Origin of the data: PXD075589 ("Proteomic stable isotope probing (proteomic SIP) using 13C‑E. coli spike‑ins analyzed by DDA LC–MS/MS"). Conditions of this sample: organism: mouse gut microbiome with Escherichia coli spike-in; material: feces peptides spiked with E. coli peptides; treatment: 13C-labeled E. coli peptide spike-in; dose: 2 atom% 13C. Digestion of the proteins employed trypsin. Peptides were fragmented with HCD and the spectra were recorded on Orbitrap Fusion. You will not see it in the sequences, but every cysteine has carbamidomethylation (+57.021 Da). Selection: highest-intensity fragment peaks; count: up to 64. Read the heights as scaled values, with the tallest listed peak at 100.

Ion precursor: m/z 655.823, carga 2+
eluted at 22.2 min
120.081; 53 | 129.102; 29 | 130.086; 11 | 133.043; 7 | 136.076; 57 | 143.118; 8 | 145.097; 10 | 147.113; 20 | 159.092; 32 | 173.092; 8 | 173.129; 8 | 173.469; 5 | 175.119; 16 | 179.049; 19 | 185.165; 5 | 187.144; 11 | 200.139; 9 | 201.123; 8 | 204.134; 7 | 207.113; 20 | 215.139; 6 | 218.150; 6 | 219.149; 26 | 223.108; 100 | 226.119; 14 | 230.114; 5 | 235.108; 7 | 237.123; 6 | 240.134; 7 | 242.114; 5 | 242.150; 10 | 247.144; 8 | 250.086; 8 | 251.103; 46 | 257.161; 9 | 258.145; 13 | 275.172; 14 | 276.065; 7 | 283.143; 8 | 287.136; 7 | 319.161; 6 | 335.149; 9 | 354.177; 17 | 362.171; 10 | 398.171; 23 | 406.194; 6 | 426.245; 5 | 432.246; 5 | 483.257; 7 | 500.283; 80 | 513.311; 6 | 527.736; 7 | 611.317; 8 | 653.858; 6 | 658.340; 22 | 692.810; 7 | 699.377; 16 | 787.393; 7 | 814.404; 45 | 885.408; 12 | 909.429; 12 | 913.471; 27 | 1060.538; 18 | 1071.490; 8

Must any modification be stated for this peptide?
No, none to report.

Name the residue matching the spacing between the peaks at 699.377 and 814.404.
Difference 115.027, in line with aspartate (D) (residue mass 115.027).

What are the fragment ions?
120.081 immonium F; 129.102 y(1)-H2O; 130.086 y(1)-NH3; 136.076 immonium Y; 147.113 y(1); 219.149 int FV-CO; 223.108 a(2); 226.119 int QP; 247.144 int FV; 251.103 b(2); 257.161 y(2)-H2O; 258.145 y(2)-NH3; 275.172 y(2); 354.177 int QPQ; 362.171 int FVD; 398.171 b(3); 483.257 y(4)-NH3; 500.283 y(4); 611.317 y(5)-NH3; 699.377 y(6); 814.404 y(7); 913.471 y(8); 1060.538 y(9)

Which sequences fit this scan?
SYFVDAQPQQK
Chance of being right: 99%
Competing matches: -

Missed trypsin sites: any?
Zero missed sites.

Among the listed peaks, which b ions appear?
b2 and b3.

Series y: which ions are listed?
y1, y2, y4, y6, y7, y8 and y9.

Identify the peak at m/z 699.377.
The signal at m/z 699.377 corresponds to y(6), namely the last 6 residues (AQPQQK), charge 1+.